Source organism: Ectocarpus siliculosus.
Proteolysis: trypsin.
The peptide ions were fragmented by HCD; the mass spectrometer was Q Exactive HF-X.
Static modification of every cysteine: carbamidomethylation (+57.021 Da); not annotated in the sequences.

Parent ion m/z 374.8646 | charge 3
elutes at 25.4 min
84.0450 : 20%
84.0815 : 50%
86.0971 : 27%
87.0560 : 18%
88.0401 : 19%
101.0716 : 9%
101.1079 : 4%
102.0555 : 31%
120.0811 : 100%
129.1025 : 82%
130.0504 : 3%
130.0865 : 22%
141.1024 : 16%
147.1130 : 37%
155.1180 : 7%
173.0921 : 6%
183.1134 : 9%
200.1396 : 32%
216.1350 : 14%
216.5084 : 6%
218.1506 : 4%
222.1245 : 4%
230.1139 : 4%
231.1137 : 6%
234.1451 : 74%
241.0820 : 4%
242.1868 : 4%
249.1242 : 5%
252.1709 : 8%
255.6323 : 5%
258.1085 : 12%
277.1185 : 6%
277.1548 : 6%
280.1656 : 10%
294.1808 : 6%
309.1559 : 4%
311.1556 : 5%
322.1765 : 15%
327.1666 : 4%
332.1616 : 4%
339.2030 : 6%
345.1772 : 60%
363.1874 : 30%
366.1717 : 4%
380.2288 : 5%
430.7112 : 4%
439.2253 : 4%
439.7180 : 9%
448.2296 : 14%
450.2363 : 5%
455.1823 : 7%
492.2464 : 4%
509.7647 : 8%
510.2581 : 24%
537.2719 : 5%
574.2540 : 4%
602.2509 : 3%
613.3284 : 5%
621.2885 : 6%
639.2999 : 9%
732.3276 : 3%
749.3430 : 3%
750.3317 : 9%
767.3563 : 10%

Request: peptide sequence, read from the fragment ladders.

With a charge of 3+, the precursor at m/z 374.8646 amounts to 1121.572 Da as a neutral molecule.

y fragments, read from the C-terminus, starting with one water and one proton (19.018):
y1 147.1130: +128.0952 = K
y2 234.1451: +87.0321 = S
y3 363.1874: +129.0423 = E
y4 510.2581: +147.0707 = F
y5 639.2999: +129.0418 = E
y6 767.3563: +128.0564 = Q
Mass difference, last y ion to MH+: 355.22 = a gap (residues unknown)

What the steps support is [gap 355.22]QEFESK; they leave the rest open.

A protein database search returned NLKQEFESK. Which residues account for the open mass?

355.22 = NLK (calculated 355.222)
Calculated mass 1121.572 Da; observed 1121.572 Da.

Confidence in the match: very high
Interpreted peaks: {"84.05": "immonium E-18", "84.08": "immonium K-17", "86.10": "immonium L/I", "87.06": "a1", "101.07": "immonium Q", "101.11": "immonium K", "102.06": "immonium E", "120.08": "immonium F", "129.10": "y1-18", "130.09": "y1-17", "147.11": "y1", "173.09": "y3-18^2", "200.14": "a2", "216.14": "y2-18", "230.11": "QE-28 internal", "234.15": "y2", "242.19": "LK internal", "249.12": "EF-28 internal", "255.63": "y4^2", "258.11": "QE internal", "277.12": "EF internal", "339.20": "b3-17", "345.18": "y3-18", "363.19": "y3", "439.23": "y7-18^2", "439.72": "y7-17^2", "448.23": "y7^2", "492.25": "y4-18", "510.26": "y4", "613.33": "b5", "621.29": "y5-18", "639.30": "y5", "749.34": "y6-18", "750.33": "y6-17", "767.36": "y6"}